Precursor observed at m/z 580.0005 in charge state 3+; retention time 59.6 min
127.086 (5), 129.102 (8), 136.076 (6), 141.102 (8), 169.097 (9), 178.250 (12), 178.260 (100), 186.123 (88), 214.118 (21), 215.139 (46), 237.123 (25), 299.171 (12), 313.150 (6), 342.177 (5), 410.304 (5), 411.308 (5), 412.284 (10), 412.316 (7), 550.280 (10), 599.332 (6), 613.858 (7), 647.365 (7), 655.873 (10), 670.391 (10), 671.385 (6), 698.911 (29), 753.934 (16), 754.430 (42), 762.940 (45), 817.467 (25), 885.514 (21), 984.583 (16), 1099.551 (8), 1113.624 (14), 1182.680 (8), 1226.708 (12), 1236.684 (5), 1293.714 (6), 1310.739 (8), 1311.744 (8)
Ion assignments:
ion	m/z
y2 +PV	215.139
y6	670.391
y8 +SK	885.514
y9 +V	984.583
y10 +E	1113.624
y11 +L	1226.708
y11^2	613.858
y13^2 +GI	698.911
y14^2 +Q	762.940
b2 +NV	214.118
b3 +Q	342.177
y14-18^2	753.934
y14-17^2	754.430
a2	186.123
internal QGI	299.171
Call: NVQGILEVSKARDIPV (99%)
Calculated monoisotopic mass: 1736.9785 Da
Precursor error: +0.7 ppm
Share of listed intensity explained: 55%
Cleavages seen: 8 of 15
Protein's organism: Homo sapiens

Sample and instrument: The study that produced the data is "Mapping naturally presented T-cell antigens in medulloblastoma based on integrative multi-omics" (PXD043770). Source organism: Homo sapiens. Sample conditions: material: brain tumor tissue; clinical group: medulloblastoma; extract: HLA class II immunoprecipitation (Tü39 and L243). Note that the peptides were measured with no protease digestion. The fragmentation method was HCD, and the measurements were made on Orbitrap Fusion Lumos.